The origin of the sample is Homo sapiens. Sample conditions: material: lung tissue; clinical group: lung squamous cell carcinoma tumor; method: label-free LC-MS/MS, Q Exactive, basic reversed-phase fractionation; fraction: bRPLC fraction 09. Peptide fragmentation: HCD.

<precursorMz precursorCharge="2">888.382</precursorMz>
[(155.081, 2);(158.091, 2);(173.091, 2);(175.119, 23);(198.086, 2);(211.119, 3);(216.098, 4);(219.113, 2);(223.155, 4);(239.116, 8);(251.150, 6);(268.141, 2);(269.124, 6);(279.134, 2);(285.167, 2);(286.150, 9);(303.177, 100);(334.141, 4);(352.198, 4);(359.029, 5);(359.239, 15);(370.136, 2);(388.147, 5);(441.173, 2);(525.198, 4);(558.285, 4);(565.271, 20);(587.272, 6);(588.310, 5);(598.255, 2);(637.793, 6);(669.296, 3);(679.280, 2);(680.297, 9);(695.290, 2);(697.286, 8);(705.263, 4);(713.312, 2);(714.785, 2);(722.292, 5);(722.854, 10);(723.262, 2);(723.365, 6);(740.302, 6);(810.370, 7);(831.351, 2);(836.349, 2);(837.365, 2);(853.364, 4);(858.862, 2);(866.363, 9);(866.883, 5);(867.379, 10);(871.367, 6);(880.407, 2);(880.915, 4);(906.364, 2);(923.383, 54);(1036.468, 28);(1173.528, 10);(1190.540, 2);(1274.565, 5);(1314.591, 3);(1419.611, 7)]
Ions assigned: 175.12 [y1] | 303.18 [y2] | 565.27 [y4] | 680.30 [y5] | 866.36 [y7] | 923.38 [y8] | 1036.47 [y9] | 1173.53 [y10] | 587.27 [y10^2] | 1274.57 [y11] | 637.79 [y11^2] | 831.35 [y15^2] | 216.10 [b2] | 740.30 [b7] | 158.09 [y1-17] | 285.17 [y2-18] | 286.15 [y2-17] | 906.36 [y8-17] | 198.09 [b2-18] | 370.14 [b4-17] | 722.29 [b7-18] | 723.26 [b7-17] | 836.35 [b8-17] | 211.12 [internal TH-28] | 223.16 [internal HL-28] | 239.12 [internal TH] | 251.15 [internal HL] | 352.20 [internal THL] | 388.15 [internal TNGD]
Potential peptides:
1. [+43.0058]-ATNGDTHLGGEDFDQR | 0.99
Modified residues: carbamylation on the N-terminus
Theoretical neutral mass: 1774.7507 Da
Explained intensity: 69%
From protein: Endoplasmic reticulum chaperone BiP (HSPA5, P11021)
Protein positions: 246-261
Taxon: Homo sapiens
Measured neutral mass: 1774.749 Da
Residues whose order the peaks leave open: N3-D5, G10-E11, F13-D14